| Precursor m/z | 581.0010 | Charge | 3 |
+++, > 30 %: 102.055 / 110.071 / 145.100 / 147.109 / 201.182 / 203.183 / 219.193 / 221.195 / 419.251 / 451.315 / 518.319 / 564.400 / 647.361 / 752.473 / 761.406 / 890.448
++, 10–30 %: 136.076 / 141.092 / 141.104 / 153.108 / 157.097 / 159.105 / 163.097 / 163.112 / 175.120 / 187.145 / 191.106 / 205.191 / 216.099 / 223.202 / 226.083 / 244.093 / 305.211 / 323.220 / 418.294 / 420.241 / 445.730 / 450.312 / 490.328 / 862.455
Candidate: (+304.21)-NVENEVSTLK(+304.21)
Confidence: secure
Mods: an iTRAQ 8-plex tag on the N-terminus and an iTRAQ 8-plex tag on K10; Elemental formula: C61[13C]14H129N19[15N]2O25; Mass error: -3.9 ppm; Stretches of unproven order: S7-T8
Assignments: 102.055 = immonium E, 226.083 = EN-H2O internal, 244.093 = EN internal, 305.211 = intact tag, 419.251 = b1, 451.315 = y1, 490.328 = a2, 518.319 = b2, 564.400 = y2, 647.361 = b3, 752.473 = y4, 761.406 = b4, 862.455 = a5, 890.448 = b5

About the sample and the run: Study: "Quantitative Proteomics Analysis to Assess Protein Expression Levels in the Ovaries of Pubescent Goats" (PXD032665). Sample from Capra hircus. Sample conditions: strain: Anhui white goat; material: ovary; itraq mix: prepubertal and pubertal ovaries. The protease used was trypsin. Mass spectrometer: Q Exactive HF.